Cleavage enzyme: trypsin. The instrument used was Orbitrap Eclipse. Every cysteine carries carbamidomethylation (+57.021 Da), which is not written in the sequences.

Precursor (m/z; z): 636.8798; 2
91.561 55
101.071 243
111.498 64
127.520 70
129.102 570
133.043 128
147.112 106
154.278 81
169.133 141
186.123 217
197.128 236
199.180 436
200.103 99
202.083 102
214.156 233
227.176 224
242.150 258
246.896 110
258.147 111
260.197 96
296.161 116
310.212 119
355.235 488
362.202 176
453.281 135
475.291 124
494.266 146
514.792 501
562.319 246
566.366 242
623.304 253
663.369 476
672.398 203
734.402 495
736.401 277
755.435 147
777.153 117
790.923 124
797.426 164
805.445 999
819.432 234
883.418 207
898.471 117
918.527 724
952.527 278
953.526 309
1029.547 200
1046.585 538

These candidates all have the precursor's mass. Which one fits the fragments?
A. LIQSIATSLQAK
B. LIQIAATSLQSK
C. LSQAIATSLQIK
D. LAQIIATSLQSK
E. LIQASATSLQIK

Candidate B.

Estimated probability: 99%
Matched peaks:
imm(Q): 101.071
y1-H2O: 129.102
y1: 147.112
a2: 199.180
int. IQ-CO: 214.156
b2: 227.176
int. IQ: 242.150
b3: 355.235
y3: 362.202
y4: 475.291
y10-H2O(2+): 514.792
y5: 562.319
y6: 663.369
y7: 734.402
y8: 805.445
y9: 918.527
y10-NH3: 1029.547
y10: 1046.585